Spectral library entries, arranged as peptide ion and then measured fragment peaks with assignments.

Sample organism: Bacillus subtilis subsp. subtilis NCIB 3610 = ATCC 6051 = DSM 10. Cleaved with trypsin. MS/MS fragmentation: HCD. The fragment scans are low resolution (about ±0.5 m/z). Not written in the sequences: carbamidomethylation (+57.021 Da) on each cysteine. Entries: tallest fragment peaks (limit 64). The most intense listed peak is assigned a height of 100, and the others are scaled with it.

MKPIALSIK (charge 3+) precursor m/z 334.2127
201.06 23
202.03 14
211.02 44
212.17 13
213.25 11
215.16 12
217.00 12
221.89 42
223.13 17
225.16 11
226.13 18
228.17 21
231.07 12
233.26 68
234.36 21
235.26 14
242.12 11 b2-H2O or y2-H2O
243.04 13 b2-NH3
244.15 11
254.19 20
257.38 18
260.12 39 y2 or b2
261.09 55
262.16 19
269.12 13
272.10 19
278.23 11
279.17 11
282.17 42
284.05 10
288.23 11
290.07 41
293.07 12
296.20 22
297.26 10
306.12 12
307.32 11
310.01 10
311.19 49
312.18 14
316.15 17
325.38 11
331.12 11
339.10 10
340.08 14
347.23 100 y3
348.28 29
367.19 38
371.26 11 y7²⁺ or b7²⁺
382.33 16
392.27 10
408.22 47
410.23 13
438.18 23
442.01 16
460.28 51 y4
461.31 17 y4 M+1
521.18 26
524.06 9
529.20 15
531.22 22
532.25 11
555.12 11
741.76 10
Conf.: 0.95